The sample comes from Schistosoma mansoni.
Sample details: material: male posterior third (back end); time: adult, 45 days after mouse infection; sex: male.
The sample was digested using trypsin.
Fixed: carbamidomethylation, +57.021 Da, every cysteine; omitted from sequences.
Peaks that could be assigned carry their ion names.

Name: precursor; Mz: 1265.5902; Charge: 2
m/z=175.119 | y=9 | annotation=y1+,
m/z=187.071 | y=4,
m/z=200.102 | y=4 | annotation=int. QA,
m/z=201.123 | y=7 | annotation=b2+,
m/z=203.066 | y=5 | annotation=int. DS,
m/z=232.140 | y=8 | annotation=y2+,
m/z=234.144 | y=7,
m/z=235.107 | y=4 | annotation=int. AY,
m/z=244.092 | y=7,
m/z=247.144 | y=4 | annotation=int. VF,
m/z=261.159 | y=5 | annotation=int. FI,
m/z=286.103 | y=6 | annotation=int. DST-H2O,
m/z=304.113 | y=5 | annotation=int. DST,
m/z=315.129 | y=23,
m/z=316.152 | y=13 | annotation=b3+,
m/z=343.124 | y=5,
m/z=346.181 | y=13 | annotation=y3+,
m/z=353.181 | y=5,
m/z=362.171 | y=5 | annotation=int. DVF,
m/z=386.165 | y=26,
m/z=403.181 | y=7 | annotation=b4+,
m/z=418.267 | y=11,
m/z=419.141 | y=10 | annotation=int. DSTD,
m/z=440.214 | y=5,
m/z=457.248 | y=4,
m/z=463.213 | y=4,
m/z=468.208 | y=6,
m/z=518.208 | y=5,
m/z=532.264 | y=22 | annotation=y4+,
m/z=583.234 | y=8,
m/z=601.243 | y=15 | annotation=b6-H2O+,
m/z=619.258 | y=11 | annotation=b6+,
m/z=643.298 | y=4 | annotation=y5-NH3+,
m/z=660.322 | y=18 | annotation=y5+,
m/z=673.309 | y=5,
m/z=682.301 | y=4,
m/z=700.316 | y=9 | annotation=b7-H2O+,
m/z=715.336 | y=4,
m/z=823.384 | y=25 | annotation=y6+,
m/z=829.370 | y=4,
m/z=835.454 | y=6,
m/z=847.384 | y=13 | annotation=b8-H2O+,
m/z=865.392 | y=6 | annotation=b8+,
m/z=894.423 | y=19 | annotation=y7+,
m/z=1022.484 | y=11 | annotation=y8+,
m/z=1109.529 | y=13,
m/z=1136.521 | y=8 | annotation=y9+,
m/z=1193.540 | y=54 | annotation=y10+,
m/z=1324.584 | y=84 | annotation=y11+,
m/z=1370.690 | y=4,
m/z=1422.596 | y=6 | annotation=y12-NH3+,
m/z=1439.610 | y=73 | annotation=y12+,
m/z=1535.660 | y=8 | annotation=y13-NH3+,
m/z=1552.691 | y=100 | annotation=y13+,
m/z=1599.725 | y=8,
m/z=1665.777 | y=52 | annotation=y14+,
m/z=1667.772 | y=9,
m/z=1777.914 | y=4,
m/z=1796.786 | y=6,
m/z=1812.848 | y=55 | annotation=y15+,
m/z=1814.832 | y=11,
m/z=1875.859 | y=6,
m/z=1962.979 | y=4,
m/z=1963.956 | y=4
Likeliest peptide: SLDSTDVFILDMGNQAYQWNGR, high
Calculated monoisotopic mass: 2529.1594 Da | Share of listed intensity explained: 77% | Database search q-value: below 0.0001 | Protein match: Putative gelsolin (G4VIJ1) | Neutral mass: 2529.166 Da